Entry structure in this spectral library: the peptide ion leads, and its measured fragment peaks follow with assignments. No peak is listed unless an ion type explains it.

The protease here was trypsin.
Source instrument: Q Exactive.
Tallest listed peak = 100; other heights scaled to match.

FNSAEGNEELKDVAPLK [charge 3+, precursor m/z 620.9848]
120.0812 100 imm(F)
129.1027 18 y1-H2O
131.0822 5 internal SA-CO
143.1179 3 internal VA-CO
147.1132 18 y1
159.0769 5 internal SA
171.1133 3 internal VA
172.0729 3 internal GN
183.1495 9 internal PL-CO
201.0876 2 internal AE
211.1447 4 internal PL
234.1248 2 a2
242.1873 2 y2-H2O
245.0934 8 b2-NH3
258.1095 2 internal AEG
260.1979 6 y2
262.1196 11 b2
283.1049 4 internal EGN-H2O
301.1142 3 internal EGN
331.1418 3 b3-H2O
332.1263 2 b3-NH3
349.1523 7 b3
357.2507 26 y3
403.1589 4 b4-NH3
414.2365 3 internal KDVA
428.2896 8 y4
430.1584 2 internal EGNE
527.3644 4 y5
642.3826 6 y6
770.4742 5 y7
883.5638 3 y8
1141.6411 2 y10
1312.7058 7 y12
1441.7635 5 y13
Estimated probability: 99%

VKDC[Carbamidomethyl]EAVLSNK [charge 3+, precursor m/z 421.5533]
102.0557 24 imm(E)
129.1028 100 y1-H2O
130.0867 29 y1-NH3
147.1132 44 y1
244.1298 19 y2-NH3
261.1564 30 y2
315.1659 9 internal LSN
331.1597 6 y3-NH3
348.1882 47 y3
361.1181 6 internal C[Carbamidomethyl]EA
405.1092 12 internal DC[Carbamidomethyl]E
443.2637 7 y4-H2O
461.2741 45 y4
476.1464 13 internal DC[Carbamidomethyl]EA
533.2034 6 internal KDC[Carbamidomethyl]E
560.3425 13 y5
703.3082 10 b6
Estimated probability: 99%